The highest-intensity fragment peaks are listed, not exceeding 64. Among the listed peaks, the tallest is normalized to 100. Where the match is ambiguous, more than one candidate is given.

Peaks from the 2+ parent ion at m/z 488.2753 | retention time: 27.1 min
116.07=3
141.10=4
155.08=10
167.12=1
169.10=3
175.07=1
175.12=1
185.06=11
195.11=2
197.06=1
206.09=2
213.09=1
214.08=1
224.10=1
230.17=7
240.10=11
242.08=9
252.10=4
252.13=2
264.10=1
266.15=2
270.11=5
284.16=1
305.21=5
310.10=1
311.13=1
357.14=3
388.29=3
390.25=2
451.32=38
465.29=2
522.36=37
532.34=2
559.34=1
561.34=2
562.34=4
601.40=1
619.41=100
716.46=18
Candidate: DSGPPAK[+304.2071] (prob. 0.95)
Matched intensity: 81% | Bond coverage: 4 of 6 | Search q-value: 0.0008 | Order taken from the database: D1-G3
Peak labels:
y3	619.41
y1	451.32
y2	522.36
y4	716.46
b2-H2O	185.06
GP internal	155.08
b3-H2O	242.08
cleaved tag	305.21
PA-CO internal	141.10
PA internal	169.10
b4	357.14
GPP internal	252.13
PPA internal	266.15
PP internal	195.11
y3-H2O	601.40
a2	175.07
PP-CO internal	167.12

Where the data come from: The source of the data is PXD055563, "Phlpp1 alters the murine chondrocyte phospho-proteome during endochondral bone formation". The sample was sourced from Mus musculus. Experimental condition: material: chondrocytes; extract: total protein (unenriched); fraction: 11. Peptides were generated by digestion with trypsin. Spectra from Orbitrap Fusion Lumos.